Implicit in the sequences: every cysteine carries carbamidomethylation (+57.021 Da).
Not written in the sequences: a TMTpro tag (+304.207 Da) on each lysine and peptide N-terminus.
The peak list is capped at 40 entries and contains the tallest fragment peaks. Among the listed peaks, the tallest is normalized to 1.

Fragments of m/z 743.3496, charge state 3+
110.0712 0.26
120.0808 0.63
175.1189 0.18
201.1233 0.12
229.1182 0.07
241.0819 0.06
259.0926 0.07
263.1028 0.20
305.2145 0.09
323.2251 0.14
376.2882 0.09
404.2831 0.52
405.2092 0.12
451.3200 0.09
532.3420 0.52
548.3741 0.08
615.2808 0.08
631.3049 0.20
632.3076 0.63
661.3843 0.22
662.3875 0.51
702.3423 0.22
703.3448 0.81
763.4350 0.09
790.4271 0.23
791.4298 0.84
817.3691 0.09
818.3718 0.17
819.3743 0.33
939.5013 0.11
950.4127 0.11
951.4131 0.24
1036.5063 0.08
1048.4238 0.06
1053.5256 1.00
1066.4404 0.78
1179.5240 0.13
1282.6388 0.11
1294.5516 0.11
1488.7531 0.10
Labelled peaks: 175.1189 y1 +R, 405.2092 y3 +TE, 631.3049 y5 +PE, 702.3423 y6 +A, 817.3691 y7 +D, 404.2831 b1 +V, 532.3420 b2 +Q, 661.3843 b3 +E, 790.4271 b4 +E, 376.2882 a1, 120.0808 imm F, 305.2145 intact tag
Top candidate: VQEEFDIDMDAPETER (99%)
Mods: only the fixed ones
Elemental formula: C88[13C]7H147N21[15N]2O36S
Calculated mass: 2227.0275 Da
Mass error: -0.3 ppm
Protein: Calmodulin regulator protein PCP4 (Pcp4, P63055)

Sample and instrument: Taxonomy: Rattus norvegicus. Sample details: material: hippocampus; time: aged (70 weeks old at start); tmt mix: ethanol gavage and water gavage rats; fraction: 2. The peptides result from digestion with trypsin. Instrument of acquisition: Q Exactive HF.